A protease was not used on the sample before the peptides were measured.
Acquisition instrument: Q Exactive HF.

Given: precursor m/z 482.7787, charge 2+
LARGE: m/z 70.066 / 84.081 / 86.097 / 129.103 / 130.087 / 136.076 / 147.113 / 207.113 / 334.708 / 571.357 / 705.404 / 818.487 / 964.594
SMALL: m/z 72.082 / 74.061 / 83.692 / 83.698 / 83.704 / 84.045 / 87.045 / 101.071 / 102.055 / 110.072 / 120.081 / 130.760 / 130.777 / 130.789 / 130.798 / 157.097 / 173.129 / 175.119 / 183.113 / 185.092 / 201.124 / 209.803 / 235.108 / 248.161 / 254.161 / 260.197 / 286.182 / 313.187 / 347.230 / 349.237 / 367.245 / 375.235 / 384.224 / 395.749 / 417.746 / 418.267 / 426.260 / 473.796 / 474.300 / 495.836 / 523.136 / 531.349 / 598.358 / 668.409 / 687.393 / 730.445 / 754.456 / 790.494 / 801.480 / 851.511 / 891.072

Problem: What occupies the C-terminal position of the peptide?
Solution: Lysine (K).

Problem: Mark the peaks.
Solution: y1 +K (147.113); y2 +T (248.161); y3 +V (347.230); y4 +A (418.267); y5 +L (531.349); y7 +AQ (730.445); y8 +A (801.480); b2 +YA (235.108); y1-H2O (129.103); y1-NH3 (130.087); y4-NH3 2+ (201.124); a2 (207.113); int(AQL) (313.187); int(AAQL) (384.224); immonium V (72.082); immonium T (74.061); immonium Q-NH3 (84.045); immonium K-NH3 (84.081); immonium L/I (86.097); immonium Q (101.071); immonium Y (136.076)

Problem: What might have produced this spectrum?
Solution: YAAQLAVTK
Conf.: firm

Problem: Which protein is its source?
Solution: Putative E3 ubiquitin-protein ligase UBR7 (UBR7, Q8N806), residues 195 to 203.

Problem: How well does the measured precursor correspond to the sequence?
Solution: Calculated m/z 482.7767 implies an error of +4.1 ppm.